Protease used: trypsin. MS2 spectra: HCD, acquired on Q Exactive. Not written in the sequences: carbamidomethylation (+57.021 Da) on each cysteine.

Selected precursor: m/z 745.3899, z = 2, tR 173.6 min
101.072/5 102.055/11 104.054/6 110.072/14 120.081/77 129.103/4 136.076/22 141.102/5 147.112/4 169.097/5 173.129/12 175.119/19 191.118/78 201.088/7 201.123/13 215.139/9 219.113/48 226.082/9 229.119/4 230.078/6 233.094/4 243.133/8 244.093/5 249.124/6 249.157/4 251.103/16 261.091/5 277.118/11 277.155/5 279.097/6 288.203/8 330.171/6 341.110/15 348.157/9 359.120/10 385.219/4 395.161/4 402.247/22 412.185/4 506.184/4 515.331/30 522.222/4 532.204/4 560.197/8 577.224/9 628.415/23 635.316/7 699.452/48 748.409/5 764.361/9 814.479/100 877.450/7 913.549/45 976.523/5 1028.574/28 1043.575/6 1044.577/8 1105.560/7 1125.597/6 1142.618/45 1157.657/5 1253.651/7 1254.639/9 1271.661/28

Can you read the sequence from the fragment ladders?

Precursor at m/z 745.3899 and 2+, hence neutral mass 1488.765 Da.

y ladder, read from the C-terminal end, beginning with water plus a proton (19.018):
y1 175.119: +156.101 = R
y2 288.203: +113.084 = L/I
y3 402.247: +114.044 = N
y4 515.331: +113.084 = L/I
y5 628.415: +113.084 = L/I
y6 699.452: +71.037 = A
y7 814.479: +115.027 = D
y8 913.549: +99.070 = V
y9 1028.574: +115.025 = D
y10 1142.618: +114.044 = N
y11 1271.661: +129.043 = E
MH+ exceeds the last y ion by 218.11, corresponding to a mass that would fit A + F

b ladder, read from the N-terminal end, beginning with a proton (1.007):
b2 219.113: +218.106 = a mass that would fit A + F
b3 348.157: +129.044 = E
b5 577.224: +229.067 = a mass that would fit D + N

These singly charged ions give only part of the sequence: [218.106 Da]ENDVDALLNLR. L is written for L/I.

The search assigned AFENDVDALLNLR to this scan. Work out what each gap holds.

The gap of 218.106 is AF, calculated 218.106.
The whole peptide comes to 1488.757 Da, against 1488.765 measured.

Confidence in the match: 90%
Peak identities:
mz,ion
102.055,immonium E
120.081,immonium F
175.119,y1
191.118,a2
219.113,b2
226.082,int. EN-H2O
230.078,int. ND
244.093,int. EN
249.124,int. FE-CO
277.118,int. FE
288.203,y2
341.110,int. END-H2O
348.157,b3
359.120,int. END
385.219,y3-NH3
402.247,y3
515.331,y4
560.197,b5-NH3
577.224,b5
628.415,y5
699.452,y6
814.479,y7
913.549,y8
1028.574,y9
1125.597,y10-NH3
1142.618,y10
1253.651,y11-H2O
1254.639,y11-NH3
1271.661,y11